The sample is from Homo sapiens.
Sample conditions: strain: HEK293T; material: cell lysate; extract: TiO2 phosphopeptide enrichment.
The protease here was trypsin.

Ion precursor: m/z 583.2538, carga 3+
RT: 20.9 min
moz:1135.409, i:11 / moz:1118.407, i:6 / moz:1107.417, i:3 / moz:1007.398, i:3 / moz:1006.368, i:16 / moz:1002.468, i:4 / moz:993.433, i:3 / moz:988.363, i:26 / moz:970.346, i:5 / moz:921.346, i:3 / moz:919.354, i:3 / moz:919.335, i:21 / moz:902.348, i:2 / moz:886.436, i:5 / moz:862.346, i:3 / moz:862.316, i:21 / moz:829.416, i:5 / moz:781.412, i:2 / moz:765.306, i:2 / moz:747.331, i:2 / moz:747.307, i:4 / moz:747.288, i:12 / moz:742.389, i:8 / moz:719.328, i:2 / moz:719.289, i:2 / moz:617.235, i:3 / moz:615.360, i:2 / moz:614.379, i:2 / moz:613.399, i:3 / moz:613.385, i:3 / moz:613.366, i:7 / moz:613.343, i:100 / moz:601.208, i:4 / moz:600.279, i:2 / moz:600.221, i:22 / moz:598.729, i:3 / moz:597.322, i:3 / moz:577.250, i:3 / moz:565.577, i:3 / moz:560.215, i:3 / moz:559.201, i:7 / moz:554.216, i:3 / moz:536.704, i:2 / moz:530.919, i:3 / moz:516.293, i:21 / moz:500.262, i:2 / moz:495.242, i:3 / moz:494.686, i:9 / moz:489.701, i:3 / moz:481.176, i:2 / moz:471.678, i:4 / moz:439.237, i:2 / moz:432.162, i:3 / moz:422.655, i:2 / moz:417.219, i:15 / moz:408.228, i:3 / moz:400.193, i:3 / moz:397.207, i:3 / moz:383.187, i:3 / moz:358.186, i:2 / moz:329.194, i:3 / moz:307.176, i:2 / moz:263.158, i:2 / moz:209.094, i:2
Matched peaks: 613.343 y5; 988.363 b8-H2O; 600.221 b4; 862.316 b6; 516.293 y4; 919.335 b7; 1006.368 b8; 417.219 y3; 747.288 b5; 1135.409 b9; 494.686 b8-H2O^2; 742.389 y6; 559.201 b9-H2O^2; 829.416 y7; 886.436 y8; 577.250 prec-H2O^3; 400.193 y3-NH3; 1107.417 a9; 329.194 a3; 422.655 b6-H2O^2; 719.289 a5; 307.176 y5^2
Sequences that fit: {"RAEY[+79.9663]FDGSEPVQNR": "near certain"}
Modifications: phosphorylation on Y4 | Molecular formula: C71H107N22O28P | Calculated mass: 1746.7363 Da | Cleavages seen: 8 of 13 | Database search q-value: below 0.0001 | Species: Homo sapiens